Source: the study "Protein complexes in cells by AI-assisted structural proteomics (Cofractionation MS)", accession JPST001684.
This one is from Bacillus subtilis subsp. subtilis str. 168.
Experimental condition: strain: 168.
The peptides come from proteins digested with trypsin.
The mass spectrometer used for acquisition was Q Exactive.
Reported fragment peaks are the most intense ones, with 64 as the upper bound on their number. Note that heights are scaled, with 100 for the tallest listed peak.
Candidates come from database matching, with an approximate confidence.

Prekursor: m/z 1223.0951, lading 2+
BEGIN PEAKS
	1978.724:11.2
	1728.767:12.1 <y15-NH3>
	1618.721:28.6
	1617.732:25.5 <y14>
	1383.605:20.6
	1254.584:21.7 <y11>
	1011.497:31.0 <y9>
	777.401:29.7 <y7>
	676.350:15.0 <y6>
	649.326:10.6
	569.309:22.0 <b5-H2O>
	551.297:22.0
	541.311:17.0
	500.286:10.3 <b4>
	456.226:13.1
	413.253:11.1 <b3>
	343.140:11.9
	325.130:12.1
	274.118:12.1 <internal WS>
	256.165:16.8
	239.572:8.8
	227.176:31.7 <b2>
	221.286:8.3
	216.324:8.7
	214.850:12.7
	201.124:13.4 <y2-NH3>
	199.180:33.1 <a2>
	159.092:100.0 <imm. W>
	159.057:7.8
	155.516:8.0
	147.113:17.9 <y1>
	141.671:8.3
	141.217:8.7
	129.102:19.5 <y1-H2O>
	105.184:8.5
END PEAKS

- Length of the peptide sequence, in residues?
  Number of residues: 21.

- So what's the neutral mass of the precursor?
  Neutral mass: 2444.176 Da; formula: (m/z − 1.00728) × 2.

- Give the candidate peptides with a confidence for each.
  #1 LIWSSIQSFENESFTTEDLAK, confident, 99%

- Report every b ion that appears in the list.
  b2, b3 and b4.